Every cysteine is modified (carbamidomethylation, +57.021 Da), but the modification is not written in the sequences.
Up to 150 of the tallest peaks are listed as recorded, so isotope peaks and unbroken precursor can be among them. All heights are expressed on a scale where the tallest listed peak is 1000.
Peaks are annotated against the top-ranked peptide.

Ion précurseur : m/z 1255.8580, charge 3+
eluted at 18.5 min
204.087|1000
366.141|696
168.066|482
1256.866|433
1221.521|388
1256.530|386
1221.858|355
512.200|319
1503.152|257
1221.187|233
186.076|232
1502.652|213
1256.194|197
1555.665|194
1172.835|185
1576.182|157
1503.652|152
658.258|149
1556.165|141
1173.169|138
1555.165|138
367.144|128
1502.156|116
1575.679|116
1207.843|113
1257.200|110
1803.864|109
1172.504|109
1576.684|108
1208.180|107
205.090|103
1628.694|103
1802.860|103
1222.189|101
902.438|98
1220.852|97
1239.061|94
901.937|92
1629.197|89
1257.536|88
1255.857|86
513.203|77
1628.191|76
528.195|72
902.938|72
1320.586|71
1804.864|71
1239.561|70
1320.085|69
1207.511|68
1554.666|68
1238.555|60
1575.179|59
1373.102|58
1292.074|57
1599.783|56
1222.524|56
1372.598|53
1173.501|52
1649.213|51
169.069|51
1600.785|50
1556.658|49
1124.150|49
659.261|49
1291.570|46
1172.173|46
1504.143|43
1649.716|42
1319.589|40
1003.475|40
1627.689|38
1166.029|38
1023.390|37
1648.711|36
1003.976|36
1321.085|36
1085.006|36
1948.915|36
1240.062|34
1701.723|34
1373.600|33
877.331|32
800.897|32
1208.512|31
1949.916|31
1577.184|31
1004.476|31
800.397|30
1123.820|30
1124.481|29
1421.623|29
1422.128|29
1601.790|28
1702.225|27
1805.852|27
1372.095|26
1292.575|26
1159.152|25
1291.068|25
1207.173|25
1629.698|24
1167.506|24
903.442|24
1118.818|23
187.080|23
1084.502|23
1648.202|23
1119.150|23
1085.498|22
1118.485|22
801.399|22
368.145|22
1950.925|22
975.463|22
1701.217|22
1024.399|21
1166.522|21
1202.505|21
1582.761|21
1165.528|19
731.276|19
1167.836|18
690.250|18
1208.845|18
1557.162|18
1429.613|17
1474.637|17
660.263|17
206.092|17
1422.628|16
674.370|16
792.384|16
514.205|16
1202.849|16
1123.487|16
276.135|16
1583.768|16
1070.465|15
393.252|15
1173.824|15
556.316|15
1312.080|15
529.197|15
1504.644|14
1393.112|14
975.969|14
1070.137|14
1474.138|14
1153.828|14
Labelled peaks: -
Leading candidate: not identified

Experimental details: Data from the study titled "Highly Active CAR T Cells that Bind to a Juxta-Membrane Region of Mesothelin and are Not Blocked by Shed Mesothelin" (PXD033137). The sample originates from Homo sapiens. Sample details: extract: anti-MSLN affinity-purified shed MSLN, trypsin digest; fraction: fraction 5. Digestion of the proteins employed trypsin. Mass spectrometer: Orbitrap Fusion.